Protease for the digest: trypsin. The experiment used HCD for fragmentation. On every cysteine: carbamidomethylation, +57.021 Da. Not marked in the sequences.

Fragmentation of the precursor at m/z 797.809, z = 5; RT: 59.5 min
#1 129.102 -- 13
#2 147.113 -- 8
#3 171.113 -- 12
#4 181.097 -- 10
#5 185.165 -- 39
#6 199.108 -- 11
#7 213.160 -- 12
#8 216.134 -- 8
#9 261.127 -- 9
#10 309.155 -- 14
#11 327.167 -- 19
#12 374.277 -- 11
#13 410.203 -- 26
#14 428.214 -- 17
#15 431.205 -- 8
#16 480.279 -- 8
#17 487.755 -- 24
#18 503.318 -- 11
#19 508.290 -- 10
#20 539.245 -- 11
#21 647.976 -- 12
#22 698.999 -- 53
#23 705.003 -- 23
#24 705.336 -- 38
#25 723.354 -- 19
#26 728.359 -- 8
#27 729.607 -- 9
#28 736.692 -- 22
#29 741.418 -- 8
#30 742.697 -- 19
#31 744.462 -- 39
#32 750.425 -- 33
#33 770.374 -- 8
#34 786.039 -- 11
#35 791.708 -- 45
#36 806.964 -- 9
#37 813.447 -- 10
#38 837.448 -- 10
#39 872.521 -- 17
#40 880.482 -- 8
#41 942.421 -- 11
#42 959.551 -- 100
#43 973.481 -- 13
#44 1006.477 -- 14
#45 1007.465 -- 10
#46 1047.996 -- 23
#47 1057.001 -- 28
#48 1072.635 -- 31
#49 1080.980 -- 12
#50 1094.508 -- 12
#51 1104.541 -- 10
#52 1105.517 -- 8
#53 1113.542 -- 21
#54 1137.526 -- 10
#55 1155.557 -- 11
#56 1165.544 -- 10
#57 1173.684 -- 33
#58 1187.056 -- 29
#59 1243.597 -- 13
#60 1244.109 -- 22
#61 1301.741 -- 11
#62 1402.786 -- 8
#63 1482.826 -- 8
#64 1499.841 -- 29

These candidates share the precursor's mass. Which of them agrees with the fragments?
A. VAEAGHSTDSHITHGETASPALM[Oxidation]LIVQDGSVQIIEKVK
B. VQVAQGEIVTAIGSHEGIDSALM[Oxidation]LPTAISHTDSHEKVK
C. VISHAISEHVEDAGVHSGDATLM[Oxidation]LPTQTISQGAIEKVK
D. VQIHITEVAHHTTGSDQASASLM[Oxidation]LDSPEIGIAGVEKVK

It's C: VISHAISEHVEDAGVHSGDATLM[Oxidation]LPTQTISQGAIEKVK.

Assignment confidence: almost certain, 99%
Peaks accounted for: 129.102 (y_1-H2O); 147.113 (y_1); 171.113 (internal PT-CO); 181.097 (internal PT-H2O); 185.165 (a_2); 199.108 (internal PT); 213.160 (b_2); 261.127 (internal LM[Oxidation]); 309.155 (internal PTQ-H2O); 327.167 (internal PTQ); 374.277 (y_3); 428.214 (internal PTQT); 480.279 (y_9 2+); 487.755 (b_9 2+); 503.318 (y_4); 508.290 (b_5); 705.003 (b_21 3+); 705.336 (b_21 3+ isotope); 723.354 (b_14 2+); 741.418 (y_14-H2O 2+); 742.697 (b_22 3+); 744.462 (y_7); 750.425 (y_14 2+); 791.708 (b_23 3+); 806.964 (y_15 2+); 837.448 (b_8); 872.521 (y_8); 880.482 (y_16 2+); 959.551 (y_9); 1006.477 (b_20 2+); 1047.996 (b_21-H2O 2+); 1057.001 (b_21 2+); 1072.635 (y_10); 1104.541 (b_22-H2O 2+); 1113.542 (b_22 2+); 1173.684 (y_11); 1187.056 (b_23 2+); 1243.597 (b_24 2+); 1244.109 (b_24 2+ isotope); 1301.741 (y_12); 1402.786 (y_13); 1482.826 (y_14-NH3); 1499.841 (y_14)